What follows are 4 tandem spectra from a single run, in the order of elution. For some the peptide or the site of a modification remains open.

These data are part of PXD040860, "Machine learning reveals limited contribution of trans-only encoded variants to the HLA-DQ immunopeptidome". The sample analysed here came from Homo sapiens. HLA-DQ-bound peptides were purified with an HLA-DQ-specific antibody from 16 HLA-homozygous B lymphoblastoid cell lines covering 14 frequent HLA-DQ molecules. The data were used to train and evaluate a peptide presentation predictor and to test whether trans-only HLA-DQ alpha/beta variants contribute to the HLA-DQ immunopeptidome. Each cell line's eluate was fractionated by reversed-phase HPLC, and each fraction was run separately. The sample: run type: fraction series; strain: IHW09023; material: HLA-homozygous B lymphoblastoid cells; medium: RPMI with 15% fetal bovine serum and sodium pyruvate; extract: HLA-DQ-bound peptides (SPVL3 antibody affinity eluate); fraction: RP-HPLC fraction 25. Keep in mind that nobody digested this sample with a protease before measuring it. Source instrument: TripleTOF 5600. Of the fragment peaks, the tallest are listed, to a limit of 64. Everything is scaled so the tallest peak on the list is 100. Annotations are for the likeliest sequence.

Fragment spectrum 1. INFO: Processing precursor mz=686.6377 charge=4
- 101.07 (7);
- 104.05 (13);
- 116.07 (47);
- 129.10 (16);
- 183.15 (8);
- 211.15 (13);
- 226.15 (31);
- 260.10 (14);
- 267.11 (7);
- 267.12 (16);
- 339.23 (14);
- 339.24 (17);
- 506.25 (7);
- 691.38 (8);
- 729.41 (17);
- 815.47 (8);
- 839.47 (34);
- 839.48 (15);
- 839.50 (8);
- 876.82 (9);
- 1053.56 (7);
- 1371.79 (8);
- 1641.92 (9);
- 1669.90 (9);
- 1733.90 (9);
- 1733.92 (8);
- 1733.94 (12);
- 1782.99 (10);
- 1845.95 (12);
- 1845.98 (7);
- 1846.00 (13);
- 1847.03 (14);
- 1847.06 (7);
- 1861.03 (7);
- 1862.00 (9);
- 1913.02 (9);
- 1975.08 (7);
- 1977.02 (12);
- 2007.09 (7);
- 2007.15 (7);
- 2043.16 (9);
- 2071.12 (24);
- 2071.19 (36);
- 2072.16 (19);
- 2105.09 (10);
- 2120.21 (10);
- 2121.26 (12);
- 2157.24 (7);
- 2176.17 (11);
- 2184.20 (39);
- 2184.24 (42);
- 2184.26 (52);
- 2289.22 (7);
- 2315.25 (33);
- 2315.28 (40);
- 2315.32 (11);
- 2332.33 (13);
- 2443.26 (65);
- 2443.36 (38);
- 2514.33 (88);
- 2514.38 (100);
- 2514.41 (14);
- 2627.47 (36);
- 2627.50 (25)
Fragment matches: none made
Likeliest peptide: unknown
Observed mass: 2742.522 Da

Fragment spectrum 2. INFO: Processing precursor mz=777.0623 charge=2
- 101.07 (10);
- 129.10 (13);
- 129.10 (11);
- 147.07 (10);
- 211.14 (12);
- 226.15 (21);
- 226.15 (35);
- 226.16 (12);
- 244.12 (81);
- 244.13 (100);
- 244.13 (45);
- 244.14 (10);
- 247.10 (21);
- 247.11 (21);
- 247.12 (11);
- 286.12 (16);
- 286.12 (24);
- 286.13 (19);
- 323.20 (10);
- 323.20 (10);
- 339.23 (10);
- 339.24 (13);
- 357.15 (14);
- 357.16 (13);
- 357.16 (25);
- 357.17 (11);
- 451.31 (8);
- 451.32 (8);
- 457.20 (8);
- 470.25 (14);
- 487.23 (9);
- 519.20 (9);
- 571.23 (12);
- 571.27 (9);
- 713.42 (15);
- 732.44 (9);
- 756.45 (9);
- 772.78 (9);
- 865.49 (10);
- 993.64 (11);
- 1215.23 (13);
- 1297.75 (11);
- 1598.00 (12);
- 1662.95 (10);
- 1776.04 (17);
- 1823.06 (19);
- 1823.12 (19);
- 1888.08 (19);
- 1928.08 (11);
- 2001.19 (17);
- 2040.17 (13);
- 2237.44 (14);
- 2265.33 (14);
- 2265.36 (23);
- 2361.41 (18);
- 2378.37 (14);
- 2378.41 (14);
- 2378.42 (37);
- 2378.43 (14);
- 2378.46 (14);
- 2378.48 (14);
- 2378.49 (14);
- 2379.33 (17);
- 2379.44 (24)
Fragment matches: none made
Likeliest peptide: unknown
Observed mass: 1552.110 Da

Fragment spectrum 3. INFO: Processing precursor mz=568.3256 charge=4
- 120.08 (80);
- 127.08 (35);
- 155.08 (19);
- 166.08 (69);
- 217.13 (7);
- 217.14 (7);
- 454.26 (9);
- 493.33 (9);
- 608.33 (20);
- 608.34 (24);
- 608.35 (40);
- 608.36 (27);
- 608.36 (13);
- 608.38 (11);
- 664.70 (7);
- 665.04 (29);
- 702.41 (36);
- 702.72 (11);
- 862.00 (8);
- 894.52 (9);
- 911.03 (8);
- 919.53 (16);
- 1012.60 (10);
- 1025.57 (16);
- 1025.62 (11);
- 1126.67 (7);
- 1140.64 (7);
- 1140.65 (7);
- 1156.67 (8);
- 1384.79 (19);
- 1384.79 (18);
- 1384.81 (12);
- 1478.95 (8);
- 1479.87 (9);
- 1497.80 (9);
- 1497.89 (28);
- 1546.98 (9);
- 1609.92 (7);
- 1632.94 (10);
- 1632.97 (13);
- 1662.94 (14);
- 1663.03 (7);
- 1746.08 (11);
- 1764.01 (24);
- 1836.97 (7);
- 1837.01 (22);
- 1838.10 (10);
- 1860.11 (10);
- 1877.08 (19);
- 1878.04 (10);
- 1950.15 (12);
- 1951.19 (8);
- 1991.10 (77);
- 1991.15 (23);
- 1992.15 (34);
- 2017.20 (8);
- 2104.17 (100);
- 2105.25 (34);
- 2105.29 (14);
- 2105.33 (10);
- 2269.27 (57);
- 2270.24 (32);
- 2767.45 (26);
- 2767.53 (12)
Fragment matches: 166.08 y1 +F | 1662.94 y13 | 155.08 b2 +GP | 493.33 b5 +PKL | 608.34 b6 +D | 1632.94 b14 | 1764.01 b15 +M | 1877.08 b16 +I | 1992.15 b17 +D | 664.70 b17^3 | 2105.25 b18 +I | 702.41 b18^3 | 1860.11 b16-NH3 | 127.08 a2 | 120.08 imm. F
Likeliest peptide: GPPKLDIRKEEKQIMIDIF (probable)
Molecular formula: C103H172N26O29S | Cleavages seen: 8 of 18 | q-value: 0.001 | Taxon: Homo sapiens | Observed mass: 2269.273 Da

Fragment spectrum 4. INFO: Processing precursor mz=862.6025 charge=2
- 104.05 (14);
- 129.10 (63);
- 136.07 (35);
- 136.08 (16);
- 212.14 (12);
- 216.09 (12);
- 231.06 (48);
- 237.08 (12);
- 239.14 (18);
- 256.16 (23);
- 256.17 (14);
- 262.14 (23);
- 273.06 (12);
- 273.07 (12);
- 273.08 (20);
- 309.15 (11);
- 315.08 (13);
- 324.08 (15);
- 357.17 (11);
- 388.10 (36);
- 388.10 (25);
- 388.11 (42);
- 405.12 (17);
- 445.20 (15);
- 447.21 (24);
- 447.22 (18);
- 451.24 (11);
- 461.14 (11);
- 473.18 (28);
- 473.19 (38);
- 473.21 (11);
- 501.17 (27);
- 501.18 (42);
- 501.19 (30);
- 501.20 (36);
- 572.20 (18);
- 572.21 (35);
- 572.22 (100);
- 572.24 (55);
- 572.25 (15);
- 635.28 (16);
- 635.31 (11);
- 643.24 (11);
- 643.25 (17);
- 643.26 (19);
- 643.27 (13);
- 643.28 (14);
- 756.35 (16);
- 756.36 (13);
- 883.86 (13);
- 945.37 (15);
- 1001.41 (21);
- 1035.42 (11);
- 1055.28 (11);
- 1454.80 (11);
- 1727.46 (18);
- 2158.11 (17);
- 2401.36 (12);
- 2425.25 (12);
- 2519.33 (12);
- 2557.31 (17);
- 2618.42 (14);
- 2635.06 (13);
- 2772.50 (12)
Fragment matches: none made
Likeliest peptide: no reliable match
Observed mass: 1723.190 Da